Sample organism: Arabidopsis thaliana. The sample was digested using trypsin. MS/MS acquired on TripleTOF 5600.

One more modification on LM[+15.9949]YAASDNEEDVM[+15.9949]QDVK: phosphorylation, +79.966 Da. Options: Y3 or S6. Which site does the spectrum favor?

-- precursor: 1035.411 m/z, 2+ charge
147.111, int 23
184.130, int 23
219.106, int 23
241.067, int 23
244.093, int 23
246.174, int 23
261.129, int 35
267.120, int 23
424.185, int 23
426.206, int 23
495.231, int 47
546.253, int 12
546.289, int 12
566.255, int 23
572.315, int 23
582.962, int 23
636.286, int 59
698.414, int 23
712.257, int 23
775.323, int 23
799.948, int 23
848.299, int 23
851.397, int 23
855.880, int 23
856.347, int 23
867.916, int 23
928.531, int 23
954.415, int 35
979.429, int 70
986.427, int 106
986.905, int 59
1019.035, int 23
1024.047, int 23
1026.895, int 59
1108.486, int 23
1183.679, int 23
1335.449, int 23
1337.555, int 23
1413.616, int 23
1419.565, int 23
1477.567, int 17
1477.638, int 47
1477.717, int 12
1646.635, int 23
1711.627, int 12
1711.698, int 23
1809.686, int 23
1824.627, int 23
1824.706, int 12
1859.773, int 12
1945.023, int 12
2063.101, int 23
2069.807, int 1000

Looking at b3 at 424.185, b4 at 495.231 and b5 at 566.255, the match is with S6, not with Y3. The modified site is S6, giving LM[+15.9949]YAAS[+79.9663]DNEEDVM[+15.9949]QDVK.

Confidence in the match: 99%
Annotation: 147.111 (y1), 261.129 (b2), 424.185 (b3), 495.231 (b4), 566.255 (b5), 848.299 (b7), 856.347 (y15-H3PO4 2+), 979.429 (y8), 986.427 (parent-H3PO4 2+), 1026.895 (parent-NH3 2+), 1108.486 (y9), 1335.449 (b11), 1337.555 (y11), 1477.638 (y13-H3PO4), 1646.635 (y14), 1711.698 (y15-H3PO4), 1809.686 (y15), 1824.627 (b15), 2069.807 (parent)